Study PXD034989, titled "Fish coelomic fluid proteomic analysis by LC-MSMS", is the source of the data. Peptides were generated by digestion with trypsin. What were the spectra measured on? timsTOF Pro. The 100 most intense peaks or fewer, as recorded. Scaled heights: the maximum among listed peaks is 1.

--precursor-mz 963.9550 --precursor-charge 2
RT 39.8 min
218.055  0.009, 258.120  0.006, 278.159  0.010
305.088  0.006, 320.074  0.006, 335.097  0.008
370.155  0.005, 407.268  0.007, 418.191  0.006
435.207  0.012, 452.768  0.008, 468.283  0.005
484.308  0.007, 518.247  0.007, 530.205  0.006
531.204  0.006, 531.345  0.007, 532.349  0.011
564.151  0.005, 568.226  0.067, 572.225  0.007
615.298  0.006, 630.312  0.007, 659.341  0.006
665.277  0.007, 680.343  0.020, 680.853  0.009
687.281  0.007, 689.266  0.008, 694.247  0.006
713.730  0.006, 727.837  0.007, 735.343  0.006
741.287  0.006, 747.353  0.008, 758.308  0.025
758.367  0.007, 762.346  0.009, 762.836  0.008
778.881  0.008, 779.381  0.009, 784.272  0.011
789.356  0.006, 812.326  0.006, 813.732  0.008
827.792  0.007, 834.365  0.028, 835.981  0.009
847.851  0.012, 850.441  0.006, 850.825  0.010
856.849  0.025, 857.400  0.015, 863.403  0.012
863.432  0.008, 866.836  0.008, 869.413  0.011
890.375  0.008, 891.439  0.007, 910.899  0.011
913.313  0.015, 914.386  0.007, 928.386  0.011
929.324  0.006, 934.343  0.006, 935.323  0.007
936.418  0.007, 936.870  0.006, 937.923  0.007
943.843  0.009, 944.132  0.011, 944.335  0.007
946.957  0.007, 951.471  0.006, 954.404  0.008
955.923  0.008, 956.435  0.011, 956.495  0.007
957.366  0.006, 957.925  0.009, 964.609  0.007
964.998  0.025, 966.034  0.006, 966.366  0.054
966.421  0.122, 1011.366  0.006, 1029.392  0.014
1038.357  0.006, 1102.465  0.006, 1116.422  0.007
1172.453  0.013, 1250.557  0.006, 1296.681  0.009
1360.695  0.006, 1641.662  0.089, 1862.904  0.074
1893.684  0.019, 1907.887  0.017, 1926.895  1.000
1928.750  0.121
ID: NVC[Carbamidomethyl]GHPPVTDGM[Oxidation]DTLGLK 60%; or something unlisted 40%
Precursor neutral mass: 1925.895 Da
Matched peaks: [(1926.895, "parent"), (568.226, "b_5"), (834.365, "b_16²⁺"), (680.343, "y_13²⁺"), (857.400, "y_16²⁺"), (762.346, "b_7"), (531.345, "y_5"), (665.277, "b_6"), (850.441, "y_8")]